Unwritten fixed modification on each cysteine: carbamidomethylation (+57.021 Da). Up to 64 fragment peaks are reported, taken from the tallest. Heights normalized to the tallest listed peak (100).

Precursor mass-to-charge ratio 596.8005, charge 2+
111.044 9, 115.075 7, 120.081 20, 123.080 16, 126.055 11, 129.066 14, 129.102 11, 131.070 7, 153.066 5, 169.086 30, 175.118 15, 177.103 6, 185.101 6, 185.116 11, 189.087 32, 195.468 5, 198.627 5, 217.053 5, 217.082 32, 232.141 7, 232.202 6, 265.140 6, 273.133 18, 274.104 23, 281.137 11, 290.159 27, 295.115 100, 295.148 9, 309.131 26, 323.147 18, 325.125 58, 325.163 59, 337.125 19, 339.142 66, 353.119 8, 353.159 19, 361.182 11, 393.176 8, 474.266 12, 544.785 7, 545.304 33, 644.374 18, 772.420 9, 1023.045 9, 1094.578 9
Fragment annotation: 120.08 is imm F, 175.12 is y1, 189.09 is a2, 217.08 is b2, 232.14 is y2, 274.10 is b3, 361.18 is y3, 474.27 is y4, 545.30 is y5, 644.37 is y6
Sequence: SEGFQVAIEGR (0.99)
Monoisotopic mass: 1191.5884 Da
Precursor mass error: -1.6 ppm
Share of listed intensity explained: 24%
Cleavages seen: 8 of 10
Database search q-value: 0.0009
Organism: Synechococcus elongatus
Measured neutral mass: 1191.586 Da

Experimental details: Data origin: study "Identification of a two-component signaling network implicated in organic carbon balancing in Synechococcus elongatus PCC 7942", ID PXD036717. Species: Synechococcus elongatus PCC 7942 = FACHB-805. Sample details: strain: PCC 7942; material: cells; genotype: sucrose export strain (CscB-SPS); extract: streptavidin-enriched biotinylated proteins; comparison: ManS-APEX2 bait versus parent strain without fusion. Cleavage enzyme: trypsin. For these measurements the instrument was Q Exactive. Fragment peaks have been charge-reduced to 1+ wherever their charge could be determined.